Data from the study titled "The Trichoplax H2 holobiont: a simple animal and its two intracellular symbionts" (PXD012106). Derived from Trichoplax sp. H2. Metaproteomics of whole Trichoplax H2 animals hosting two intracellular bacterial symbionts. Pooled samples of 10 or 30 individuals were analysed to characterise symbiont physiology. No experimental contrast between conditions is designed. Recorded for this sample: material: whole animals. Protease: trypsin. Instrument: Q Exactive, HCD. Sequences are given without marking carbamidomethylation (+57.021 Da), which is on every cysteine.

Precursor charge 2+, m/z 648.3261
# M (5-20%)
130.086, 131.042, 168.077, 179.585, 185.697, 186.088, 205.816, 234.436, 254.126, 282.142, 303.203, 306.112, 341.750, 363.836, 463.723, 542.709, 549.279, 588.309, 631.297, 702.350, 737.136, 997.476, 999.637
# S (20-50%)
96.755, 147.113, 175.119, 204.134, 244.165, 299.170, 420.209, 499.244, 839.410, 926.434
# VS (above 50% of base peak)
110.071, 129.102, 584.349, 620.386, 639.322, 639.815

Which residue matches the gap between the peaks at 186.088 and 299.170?
Gap: 113.082 | Match: leucine or isoleucine (L/I) | Residue mass: 113.084

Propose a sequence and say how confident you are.
#1 QGLASHNANVER, probability 99%

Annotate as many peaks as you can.
175.12	y1
588.31	y5
702.35	y6
839.41	y7
420.21	y7 2+
926.43	y8
463.72	y8 2+
997.48	y9
499.24	y9 2+
186.09	b2
299.17	b3
168.08	b2-H2O
282.14	b3-NH3
639.32	prec-H2O 2+
639.82	prec-NH3 2+
110.07	imm H

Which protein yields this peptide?
DDHD domain-containing protein (TRIADDRAFT_31284, B3S952, Trichoplax adhaerens), residues 423 to 434.

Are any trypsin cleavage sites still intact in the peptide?
None present.

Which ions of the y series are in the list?
y1, y5, y6, y7, y8 and y9.